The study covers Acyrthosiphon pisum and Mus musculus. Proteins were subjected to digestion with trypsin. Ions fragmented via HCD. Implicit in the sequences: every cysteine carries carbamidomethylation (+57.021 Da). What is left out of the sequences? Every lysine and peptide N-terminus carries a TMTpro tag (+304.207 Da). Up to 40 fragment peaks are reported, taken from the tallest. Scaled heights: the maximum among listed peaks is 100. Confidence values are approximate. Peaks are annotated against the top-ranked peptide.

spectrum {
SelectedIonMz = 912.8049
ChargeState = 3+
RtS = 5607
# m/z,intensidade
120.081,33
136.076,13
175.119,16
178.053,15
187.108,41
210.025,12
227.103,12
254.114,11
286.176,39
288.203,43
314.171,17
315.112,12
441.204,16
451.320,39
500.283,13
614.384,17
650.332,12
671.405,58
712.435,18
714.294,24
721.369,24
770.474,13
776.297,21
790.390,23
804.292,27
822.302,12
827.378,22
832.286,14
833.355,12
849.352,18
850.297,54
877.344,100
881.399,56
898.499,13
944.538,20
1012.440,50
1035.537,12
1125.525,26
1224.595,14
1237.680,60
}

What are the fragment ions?
120.081  imm. F
175.119  y1
288.203  y2
314.171  ELA internal
500.283  y4
650.332  b3
712.435  y6
721.369  b4
881.399  b5
898.499  y8
1012.440  b6
1125.525  b7
1224.595  b8
1237.680  y11

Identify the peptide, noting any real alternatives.
ESEACMLVFQPELADVLPDLR (almost certain, 99%)

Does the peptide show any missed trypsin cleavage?
Missed sites: 0.

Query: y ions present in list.
y1, y2, y4, y6, y8 and y11.